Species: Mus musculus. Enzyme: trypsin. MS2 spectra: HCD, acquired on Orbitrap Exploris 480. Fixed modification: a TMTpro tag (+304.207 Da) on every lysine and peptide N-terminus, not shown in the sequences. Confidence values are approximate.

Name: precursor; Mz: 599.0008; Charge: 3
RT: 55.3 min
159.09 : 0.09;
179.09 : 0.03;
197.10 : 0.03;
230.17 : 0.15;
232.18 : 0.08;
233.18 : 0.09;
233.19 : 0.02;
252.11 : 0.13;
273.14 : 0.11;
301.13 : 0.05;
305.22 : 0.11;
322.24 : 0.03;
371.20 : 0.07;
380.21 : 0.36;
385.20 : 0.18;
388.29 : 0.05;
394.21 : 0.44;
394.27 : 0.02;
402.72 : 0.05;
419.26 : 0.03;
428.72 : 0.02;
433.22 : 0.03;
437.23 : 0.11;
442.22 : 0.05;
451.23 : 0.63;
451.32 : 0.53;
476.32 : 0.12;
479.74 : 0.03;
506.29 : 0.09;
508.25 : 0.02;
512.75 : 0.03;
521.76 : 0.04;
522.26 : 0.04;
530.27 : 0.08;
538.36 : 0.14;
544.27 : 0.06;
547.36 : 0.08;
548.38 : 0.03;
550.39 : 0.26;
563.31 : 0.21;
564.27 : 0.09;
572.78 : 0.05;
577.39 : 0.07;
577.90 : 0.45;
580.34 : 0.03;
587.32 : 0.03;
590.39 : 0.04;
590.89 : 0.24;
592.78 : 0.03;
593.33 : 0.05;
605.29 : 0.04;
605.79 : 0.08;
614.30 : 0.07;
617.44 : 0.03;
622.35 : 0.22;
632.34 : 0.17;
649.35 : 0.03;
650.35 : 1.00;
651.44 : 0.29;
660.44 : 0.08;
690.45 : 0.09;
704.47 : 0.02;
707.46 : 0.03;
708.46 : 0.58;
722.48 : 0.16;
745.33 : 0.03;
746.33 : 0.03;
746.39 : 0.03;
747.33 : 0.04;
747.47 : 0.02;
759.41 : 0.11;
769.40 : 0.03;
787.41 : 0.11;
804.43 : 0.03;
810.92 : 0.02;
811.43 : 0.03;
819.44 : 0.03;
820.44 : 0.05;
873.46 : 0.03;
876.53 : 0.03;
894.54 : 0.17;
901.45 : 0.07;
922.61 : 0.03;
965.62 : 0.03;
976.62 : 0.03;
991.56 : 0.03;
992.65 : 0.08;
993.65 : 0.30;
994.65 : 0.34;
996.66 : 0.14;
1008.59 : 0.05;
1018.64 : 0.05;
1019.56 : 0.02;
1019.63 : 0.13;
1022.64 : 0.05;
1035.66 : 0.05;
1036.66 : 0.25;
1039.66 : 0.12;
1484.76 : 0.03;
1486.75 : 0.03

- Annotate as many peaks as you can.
  y1 +K 451.32, y2 +V 550.39, y3 +T 651.44, y4 +G 708.46, y5 +W 894.54, y6 +N 1008.59, b2 +GG 419.26, b3 +S 506.29, b4 +G 563.31, b5 +S 650.35, b6 +H 787.41, b6++ 394.21, b7 +N 901.45, b7++ 451.23, b8++ +W 544.27, b9++ +G 572.78, y4-H2O 690.45, y5-H2O 876.53, y6-NH3 991.56, b5-H2O 632.34, b6-H2O 769.40, b6-H2O++ 385.20, b7-H2O++ 442.22, b9-NH3++ 564.27, b10-H2O++ 614.30, a5 622.35, a6 759.41, a7 873.46, prec-NH3+++ 593.33, HN internal 252.11, NW-CO internal 273.14, NW internal 301.13, immonium W 159.09, cleaved tag 305.22

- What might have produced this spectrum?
  GGSGSHNWGTVK
Confidence: high, 99%